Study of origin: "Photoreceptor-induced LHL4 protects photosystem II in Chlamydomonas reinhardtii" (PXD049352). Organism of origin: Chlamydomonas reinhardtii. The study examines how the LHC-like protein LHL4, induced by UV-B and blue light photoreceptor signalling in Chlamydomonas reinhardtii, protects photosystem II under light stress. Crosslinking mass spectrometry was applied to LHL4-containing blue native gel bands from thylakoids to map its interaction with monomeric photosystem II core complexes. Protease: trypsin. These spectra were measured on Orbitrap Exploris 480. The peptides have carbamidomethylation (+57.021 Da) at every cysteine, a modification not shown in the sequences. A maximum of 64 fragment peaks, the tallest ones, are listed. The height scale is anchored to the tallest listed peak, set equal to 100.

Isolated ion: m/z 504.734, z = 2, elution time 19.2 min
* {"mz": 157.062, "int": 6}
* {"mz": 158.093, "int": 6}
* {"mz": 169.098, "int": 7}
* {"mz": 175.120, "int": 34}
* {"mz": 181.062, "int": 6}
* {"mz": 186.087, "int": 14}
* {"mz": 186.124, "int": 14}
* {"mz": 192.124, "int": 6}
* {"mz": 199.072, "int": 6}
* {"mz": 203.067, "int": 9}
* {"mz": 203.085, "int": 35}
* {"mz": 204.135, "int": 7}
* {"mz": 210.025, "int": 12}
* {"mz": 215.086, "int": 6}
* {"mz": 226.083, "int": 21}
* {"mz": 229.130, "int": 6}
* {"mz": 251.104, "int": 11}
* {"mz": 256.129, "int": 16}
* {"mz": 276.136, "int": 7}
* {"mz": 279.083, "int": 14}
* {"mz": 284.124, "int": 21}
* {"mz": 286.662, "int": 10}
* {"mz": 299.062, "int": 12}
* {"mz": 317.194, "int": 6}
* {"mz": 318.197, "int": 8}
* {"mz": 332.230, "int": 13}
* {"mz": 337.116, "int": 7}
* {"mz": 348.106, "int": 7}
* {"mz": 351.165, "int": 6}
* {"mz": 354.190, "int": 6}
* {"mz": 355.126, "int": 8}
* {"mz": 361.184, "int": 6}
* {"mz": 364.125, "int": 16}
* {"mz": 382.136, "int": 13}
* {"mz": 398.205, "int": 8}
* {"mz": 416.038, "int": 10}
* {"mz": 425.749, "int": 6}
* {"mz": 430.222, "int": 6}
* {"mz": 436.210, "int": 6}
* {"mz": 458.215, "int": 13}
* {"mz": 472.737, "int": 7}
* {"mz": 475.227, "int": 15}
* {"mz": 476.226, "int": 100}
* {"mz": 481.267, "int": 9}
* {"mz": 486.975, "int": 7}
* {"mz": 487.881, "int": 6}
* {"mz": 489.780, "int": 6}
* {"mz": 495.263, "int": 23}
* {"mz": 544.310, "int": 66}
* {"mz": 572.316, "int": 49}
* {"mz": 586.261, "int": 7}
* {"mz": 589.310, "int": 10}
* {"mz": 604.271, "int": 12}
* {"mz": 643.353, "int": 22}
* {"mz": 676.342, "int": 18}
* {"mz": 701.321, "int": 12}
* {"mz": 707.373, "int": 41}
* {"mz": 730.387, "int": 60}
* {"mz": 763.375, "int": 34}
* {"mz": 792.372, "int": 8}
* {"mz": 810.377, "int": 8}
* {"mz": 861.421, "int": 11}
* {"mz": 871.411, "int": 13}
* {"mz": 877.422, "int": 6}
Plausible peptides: {"MM[Oxidation]SAPAQTR": 0.65, "M[Oxidation]MSAPAQTR": 0.35}
Too few site-determining ions to place the modification firmly.
Protein: Kelch repeat protein (CHLRE_03g192350v5, A8IWE8)
Position in protein: 23-31
Protein's organism: Chlamydomonas reinhardtii
What each peak is, taking the likeliest candidate: [(158.093, "y1-NH3"), (175.120, "y1"), (215.086, "b2-CH4SO"), (229.130, "y4-H2O 2+"), (256.129, "int. SAP"), (279.083, "b2"), (286.662, "y5 2+"), (348.106, "b3-H2O"), (398.205, "int. PAQT"), (472.737, "prec-CH4SO 2+"), (572.316, "y5"), (643.353, "y6"), (730.387, "y7"), (877.422, "y8")]